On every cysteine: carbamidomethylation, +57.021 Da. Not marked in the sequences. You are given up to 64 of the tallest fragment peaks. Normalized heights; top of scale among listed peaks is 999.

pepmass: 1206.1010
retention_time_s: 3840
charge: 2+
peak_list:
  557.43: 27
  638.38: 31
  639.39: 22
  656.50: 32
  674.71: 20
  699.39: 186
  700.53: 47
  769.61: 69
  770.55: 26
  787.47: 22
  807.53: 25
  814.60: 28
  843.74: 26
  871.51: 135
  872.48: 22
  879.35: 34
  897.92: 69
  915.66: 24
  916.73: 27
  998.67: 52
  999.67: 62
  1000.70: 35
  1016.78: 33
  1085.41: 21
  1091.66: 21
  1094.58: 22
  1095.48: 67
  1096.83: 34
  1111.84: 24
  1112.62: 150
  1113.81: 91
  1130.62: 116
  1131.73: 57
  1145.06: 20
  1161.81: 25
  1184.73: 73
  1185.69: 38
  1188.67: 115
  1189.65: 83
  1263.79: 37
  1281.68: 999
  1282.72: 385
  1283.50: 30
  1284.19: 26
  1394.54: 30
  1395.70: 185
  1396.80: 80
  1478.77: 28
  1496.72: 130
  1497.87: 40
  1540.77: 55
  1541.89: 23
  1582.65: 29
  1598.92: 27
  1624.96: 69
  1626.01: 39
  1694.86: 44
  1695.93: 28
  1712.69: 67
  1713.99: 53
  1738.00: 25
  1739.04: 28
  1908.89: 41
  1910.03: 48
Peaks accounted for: 699.39 is y6; 814.60 is y7 +D; 871.51 is y8 +G; 1184.73 is y11 +PSE; 1281.68 is y12 +P; 1395.70 is y13 +N; 1496.72 is y14 +T; 1624.96 is y15 +Q; 1738.00 is y16 +L; 787.47 is b8; 1130.62 is b11 +QTN; 1540.77 is b15; 1712.69 is b17 +GD; 1908.89 is b19 +PV; 1478.77 is y14-H2O; 557.43 is b6-H2O; 656.50 is b7-H2O; 998.67 is b10-H2O; 999.67 is b10-NH3; 1112.62 is b11-H2O; 1694.86 is b17-H2O; 700.53 is y6 M+1; 872.48 is y8 M+1; 1000.70 is b10-NH3 M+1; 1113.81 is b11-H2O M+1; 1131.73 is b11 M+1; 1185.69 is y11 M+1; 1282.72 is y12 M+1; 1396.80 is y13 M+1; 1497.87 is y14 M+1; 1541.89 is b15 M+1; 1626.01 is y15 M+1; 1739.04 is y16 M+1; 1910.03 is b19 M+1
Proposed sequence: GSVTTEVLQTNPPSEGDPVVQTR
Certainty: near certain, 99%
Modifications: none; Chemical formula: C101H167N29O39; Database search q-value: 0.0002; From protein: Mce family protein (MXAN_3719, Q1D618); Measured neutral mass: 2410.187 Da

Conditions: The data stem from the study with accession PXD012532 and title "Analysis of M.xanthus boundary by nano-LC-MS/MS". Organism of origin: Myxococcus xanthus DK 1622. The peptides come from proteins digested with trypsin. MS/MS on LTQ Orbitrap Velos, fragmentation by CID. Fragment tolerance: 0.5 m/z.